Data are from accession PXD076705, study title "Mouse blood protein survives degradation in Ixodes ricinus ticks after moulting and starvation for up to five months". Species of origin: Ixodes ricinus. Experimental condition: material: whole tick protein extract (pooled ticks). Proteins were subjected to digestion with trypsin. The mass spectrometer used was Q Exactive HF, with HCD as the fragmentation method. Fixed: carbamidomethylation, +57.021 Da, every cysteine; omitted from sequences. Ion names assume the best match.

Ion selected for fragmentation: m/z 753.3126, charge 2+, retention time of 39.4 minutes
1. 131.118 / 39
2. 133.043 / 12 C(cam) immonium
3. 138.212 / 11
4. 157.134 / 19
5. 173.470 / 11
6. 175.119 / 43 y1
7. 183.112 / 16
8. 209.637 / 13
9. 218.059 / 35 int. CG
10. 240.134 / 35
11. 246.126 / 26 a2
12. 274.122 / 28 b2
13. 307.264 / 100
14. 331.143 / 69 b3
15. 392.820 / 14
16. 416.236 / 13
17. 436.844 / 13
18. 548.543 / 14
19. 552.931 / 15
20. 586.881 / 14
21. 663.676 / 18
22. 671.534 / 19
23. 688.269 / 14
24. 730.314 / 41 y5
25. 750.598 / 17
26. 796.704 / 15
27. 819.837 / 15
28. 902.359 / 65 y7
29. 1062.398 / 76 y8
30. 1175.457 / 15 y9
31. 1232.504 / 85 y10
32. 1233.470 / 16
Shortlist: {"LCGLCGDYNYDR": "65%", "LCGICGDYNYDR": "30%"}
Observed mass: 1504.611 Da